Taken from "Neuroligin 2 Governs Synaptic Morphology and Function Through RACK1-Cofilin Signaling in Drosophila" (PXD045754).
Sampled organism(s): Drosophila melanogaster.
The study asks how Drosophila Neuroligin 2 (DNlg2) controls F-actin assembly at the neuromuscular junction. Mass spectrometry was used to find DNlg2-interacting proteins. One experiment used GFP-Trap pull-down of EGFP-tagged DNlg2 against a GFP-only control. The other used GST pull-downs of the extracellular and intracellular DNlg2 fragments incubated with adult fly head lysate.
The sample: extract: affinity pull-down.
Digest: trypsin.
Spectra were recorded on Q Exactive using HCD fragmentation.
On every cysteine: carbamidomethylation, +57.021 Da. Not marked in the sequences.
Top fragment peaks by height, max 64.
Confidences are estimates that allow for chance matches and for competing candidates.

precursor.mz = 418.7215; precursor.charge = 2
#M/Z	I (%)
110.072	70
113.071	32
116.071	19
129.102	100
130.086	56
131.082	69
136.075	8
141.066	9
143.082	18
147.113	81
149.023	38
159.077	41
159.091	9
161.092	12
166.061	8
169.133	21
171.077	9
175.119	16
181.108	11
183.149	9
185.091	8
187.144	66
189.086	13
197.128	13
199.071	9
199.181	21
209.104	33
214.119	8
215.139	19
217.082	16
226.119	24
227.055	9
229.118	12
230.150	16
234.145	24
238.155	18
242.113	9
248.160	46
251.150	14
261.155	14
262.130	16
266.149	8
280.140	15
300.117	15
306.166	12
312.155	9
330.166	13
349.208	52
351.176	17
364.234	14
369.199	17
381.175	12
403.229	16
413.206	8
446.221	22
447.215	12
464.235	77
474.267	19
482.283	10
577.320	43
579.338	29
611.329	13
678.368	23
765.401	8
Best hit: ASTIDTTK
Est. probability: 0.99
Chemical formula: C34H61N9O15
Calculated mass: 835.4287 Da
Precursor error: -0.3 ppm
Backbone bonds with an ion: 7 of 7
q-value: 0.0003
Residues the ladder does not order: none
Ions assigned:
y1-H2O 129.102
y1-NH3 130.086
a2 131.082
b2-H2O 141.066
y1 147.113
b2 159.077
y2-H2O 230.150
b3-H2O 242.113
y2 248.160
internal TID-H2O 312.155
internal TID 330.166
y3 349.208
y4-H2O 446.221
y4 464.235
y5 577.320
y6 678.368
y7 765.401